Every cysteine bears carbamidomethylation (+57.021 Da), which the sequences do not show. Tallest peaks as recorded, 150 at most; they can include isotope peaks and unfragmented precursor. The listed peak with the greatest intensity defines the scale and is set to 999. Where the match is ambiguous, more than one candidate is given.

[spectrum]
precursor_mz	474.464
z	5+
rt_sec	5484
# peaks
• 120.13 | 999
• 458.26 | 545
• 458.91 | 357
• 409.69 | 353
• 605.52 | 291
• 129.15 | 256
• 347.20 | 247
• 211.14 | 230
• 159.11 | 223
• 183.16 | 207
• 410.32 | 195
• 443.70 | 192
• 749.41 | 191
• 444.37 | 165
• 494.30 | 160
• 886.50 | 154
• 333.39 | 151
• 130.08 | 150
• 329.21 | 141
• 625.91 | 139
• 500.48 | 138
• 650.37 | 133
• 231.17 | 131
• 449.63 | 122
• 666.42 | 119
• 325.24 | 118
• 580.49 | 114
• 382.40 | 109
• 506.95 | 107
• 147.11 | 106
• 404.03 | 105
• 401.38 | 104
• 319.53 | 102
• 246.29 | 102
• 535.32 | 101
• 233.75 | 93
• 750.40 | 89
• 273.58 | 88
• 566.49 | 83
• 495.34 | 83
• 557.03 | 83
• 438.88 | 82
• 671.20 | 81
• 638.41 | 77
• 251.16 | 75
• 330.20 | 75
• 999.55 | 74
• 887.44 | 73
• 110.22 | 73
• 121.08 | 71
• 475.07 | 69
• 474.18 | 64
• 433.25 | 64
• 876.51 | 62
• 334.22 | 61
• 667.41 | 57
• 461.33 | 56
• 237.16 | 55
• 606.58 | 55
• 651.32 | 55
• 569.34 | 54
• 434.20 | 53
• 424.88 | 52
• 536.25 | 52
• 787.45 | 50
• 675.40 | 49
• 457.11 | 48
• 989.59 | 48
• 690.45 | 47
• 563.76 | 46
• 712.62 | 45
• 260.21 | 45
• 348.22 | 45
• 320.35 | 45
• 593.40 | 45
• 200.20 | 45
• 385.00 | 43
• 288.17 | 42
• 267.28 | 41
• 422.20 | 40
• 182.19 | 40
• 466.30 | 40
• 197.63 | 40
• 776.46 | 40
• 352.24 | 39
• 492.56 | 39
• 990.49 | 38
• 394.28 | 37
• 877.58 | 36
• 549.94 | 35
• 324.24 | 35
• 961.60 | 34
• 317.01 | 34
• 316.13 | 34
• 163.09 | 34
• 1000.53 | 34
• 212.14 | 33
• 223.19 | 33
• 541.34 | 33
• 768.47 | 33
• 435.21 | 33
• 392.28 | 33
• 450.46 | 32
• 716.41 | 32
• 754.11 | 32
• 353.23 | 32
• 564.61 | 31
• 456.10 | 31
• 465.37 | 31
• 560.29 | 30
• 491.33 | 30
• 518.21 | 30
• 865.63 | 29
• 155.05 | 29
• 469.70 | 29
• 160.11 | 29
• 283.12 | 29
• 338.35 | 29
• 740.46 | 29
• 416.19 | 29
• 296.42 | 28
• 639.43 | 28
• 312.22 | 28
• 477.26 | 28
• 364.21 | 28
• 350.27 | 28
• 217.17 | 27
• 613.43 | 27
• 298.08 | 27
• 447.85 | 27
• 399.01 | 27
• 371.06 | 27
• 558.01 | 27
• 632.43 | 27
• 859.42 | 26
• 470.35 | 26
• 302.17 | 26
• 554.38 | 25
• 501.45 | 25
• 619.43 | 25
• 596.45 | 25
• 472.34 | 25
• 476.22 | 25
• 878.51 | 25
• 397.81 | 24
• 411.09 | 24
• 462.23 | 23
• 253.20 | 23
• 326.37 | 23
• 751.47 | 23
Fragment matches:
immonium F: 120.13
y1-H2O+: 129.15
y1+: 147.11
immonium W: 159.11
b2-NH3+: 183.16
b2+: 200.20
b3-H2O+: 329.21
b3+: 347.20
y10+++: 404.03
b7++: 409.69
b8++: 458.26
b4+: 494.30
y8++: 500.48
b9++: 506.95
y4+: 535.32
y9++: 557.03
b10++: 580.49
y10++: 605.52
y16+++: 625.91
y5+: 650.37
y5+ iso1: 651.32
y6+: 749.41
y6+ iso1: 750.40
y7+: 886.50
y7+ iso1: 887.44
y8+: 999.55
y8+ iso1: 1000.53
Plausible peptides: {"KAFFPARPPFPLLHVDTTWK": "99%"}
Elemental formula: C117H170N28O25
Theoretical neutral mass: 2367.2892 Da
Cleavages seen: 14 of 19
Source protein: Sulfate adenylyltransferase subunit 2 (cysD, A0A7Y7URB4)
Residues whose order the peaks leave open: K1-A2, P5-R7, T17-W19

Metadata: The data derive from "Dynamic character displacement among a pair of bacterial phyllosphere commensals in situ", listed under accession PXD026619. The study covers Rhizobium sp. Leaf68 and Sphingomonas sp. Leaf257. Proteins were proteolysed with trypsin. Which instrument and fragmentation? Orbitrap Fusion and HCD. Expect fragment mass errors of up to 0.5 m/z.